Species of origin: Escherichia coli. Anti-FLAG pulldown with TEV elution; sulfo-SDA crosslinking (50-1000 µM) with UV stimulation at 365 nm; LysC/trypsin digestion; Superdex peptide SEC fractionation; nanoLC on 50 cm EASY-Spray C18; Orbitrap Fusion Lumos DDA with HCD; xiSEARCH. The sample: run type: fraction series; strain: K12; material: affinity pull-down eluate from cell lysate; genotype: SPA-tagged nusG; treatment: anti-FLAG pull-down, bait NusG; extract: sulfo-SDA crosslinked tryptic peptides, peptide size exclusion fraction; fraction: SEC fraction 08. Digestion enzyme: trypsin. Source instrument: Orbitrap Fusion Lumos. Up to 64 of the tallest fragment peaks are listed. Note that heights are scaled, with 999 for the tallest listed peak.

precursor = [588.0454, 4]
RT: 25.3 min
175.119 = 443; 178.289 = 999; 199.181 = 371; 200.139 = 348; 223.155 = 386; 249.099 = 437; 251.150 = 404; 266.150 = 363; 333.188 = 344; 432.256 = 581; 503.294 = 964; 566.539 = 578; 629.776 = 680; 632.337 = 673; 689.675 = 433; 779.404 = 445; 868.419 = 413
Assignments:
y1 175.119
y3 333.188
y4 432.256
y5 503.294
y6 632.337
y7 779.404
b11(2+) 629.776
b3-18 266.150
internal AK 200.139
Top hit: SPVNHNVDHEEIAKFEAVASR
Posterior probability: 90%
Molecular formula: C101H157N31O34 | Calculated mass: 2348.1509 Da | Mass error: +0.7 ppm | Explained intensity: 55% | Backbone bonds with an ion: 7 of 20 | Residues whose order the peaks leave open: S1-E11, I12-K14, A19-S20